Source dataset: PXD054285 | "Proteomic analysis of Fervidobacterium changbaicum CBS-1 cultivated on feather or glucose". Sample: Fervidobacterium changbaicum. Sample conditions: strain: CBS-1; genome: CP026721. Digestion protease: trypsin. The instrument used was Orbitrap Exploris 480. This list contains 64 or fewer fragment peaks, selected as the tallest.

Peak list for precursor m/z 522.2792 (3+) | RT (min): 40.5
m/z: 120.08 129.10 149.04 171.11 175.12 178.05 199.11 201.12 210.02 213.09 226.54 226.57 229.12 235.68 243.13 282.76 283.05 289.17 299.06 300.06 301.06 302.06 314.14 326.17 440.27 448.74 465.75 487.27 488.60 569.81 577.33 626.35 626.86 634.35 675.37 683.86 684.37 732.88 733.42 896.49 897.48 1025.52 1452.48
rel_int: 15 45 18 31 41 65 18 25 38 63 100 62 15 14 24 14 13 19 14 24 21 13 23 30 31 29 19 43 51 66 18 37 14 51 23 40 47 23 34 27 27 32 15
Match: TPDILEYVGHHKR (0.99)
Calculated monoisotopic mass: 1563.8158 Da; Intensity explained: 42%; Stretches of unproven order: H11-K12
Interpreted peaks: 569.81: y9++, 634.35: y5+, 488.60: y12+++, 175.12: y1+, 683.86: y11++, 626.35: y10++, 733.42: y6+, 1025.52: y8+, 440.27: y3+, 171.11: a2+, 326.17: int. PDI, 448.74: y7++, 896.49: y7+, 314.14: b3+, 289.17: y4++, 577.33: y4+, 199.11: b2+